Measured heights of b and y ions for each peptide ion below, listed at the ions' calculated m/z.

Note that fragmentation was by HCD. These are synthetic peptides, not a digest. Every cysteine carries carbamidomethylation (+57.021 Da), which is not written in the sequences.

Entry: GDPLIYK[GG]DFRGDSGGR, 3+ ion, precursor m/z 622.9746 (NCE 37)
173.06, 5% (b2+) / 175.12, 9% (y1+) / 270.11, 18% (b3+) /
289.16, 2% (y3+) / 352.68, 2% (y7++) / 376.19, 53% (y4+) /
383.19, 8% (b4+) / 426.21, 70% (y8++) / 483.72, 8% (y9++) /
491.22, 2% (y5+) / 496.28, 3% (b5+) / 548.24, 13% (y6+) /
604.79, 16% (y10++) / 686.32, 87% (y11++) / 742.87, 100% (y12++) /
799.41, 49% (y13++) / 847.93, 14% (y14++) / 851.41, 4% (y8+) /
966.44, 1% (y9+) / 1319.67, 2% (b10+)

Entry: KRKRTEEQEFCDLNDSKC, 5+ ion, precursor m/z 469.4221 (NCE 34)
179.05, 17% (y1+) / 255.10, 2% (y4++) / 285.20, 1% (b2+) /
307.14, 18% (y2+) / 310.18, 2% (b7+++) / 312.13, 2% (y5++) /
352.87, 11% (b8+++) / 394.18, 24% (y3+) / 395.88, 31% (b9+++) /
400.25, 4% (b6++) / 444.91, 10% (b10+++) / 464.77, 15% (b7++) /
498.25, 3% (b11+++) / 509.20, 20% (y4+) / 528.80, 27% (b8++) /
536.59, 6% (b12+++) / 593.32, 100% (b9++) / 623.25, 22% (y5+) /
666.85, 36% (b10++) / 736.33, 2% (y6+) / 746.87, 1% (b11++) /
804.38, 18% (b12++)

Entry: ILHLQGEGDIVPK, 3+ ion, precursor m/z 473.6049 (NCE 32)
147.11, 13% (y1+) / 228.66, 2% (y4++) / 244.17, 100% (y2+) /
303.19, 2% (b5++) / 331.70, 1% (b6++) / 343.23, 17% (y3+) /
364.23, 33% (b3+) / 379.21, 4% (y7++) / 456.32, 11% (y4+) /
477.32, 8% (b4+) / 482.25, 3% (b9++) / 571.34, 4% (y5+) /
596.82, 4% (y11++) / 605.38, 7% (b5+) / 628.37, 23% (y6+) /
653.36, 7% (y12++) / 662.40, 10% (b6+) / 757.41, 2% (y7+) /
791.44, 4% (b7+) / 814.43, 9% (y8+) / 848.46, 1% (b8+) /
942.49, 2% (y9+) / 963.49, 12% (b9+) / 1055.57, 4% (y10+) /
1076.57, 3% (b10+)

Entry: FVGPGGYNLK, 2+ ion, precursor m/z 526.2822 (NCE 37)
147.11, 16% (y1+) / 247.14, 35% (b2+) / 260.20, 12% (y2+) /
304.17, 7% (b3+) / 374.24, 32% (y3+) / 374.70, 65% (y7++) /
403.21, 7% (y8++) / 458.24, 3% (b5+) / 537.30, 12% (y4+) /
594.32, 18% (y5+) / 651.35, 74% (y6+) / 748.40, 28% (y7+) /
805.42, 100% (y8+) / 904.49, 6% (y9+)

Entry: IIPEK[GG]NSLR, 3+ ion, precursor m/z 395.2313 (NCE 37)
175.12, 51% (y1+) / 227.18, 11% (b2+) / 288.20, 12% (y2+) /
375.24, 24% (y3+) / 479.26, 21% (y7++) / 489.28, 51% (y4+) /
731.42, 56% (y5+) / 860.46, 100% (y6+)

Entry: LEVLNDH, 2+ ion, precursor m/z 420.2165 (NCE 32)
156.08, 100% (y1+) / 243.13, 87% (b2+) / 271.10, 64% (y2+) /
342.20, 5% (b3+) / 385.15, 68% (y3+) / 498.23, 71% (y4+) /
597.30, 74% (y5+) / 726.34, 27% (y6+)

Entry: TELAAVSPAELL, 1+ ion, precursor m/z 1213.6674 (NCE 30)
132.10, 9% (y1+) / 231.10, 23% (b2+) / 344.18, 31% (b3+) /
374.23, 9% (y3+) / 415.22, 32% (b4+) / 486.26, 52% (b5+) /
542.32, 100% (y5+) / 585.32, 22% (b6+) / 629.35, 43% (y6+) /
672.36, 16% (b7+) / 969.49, 7% (b10+)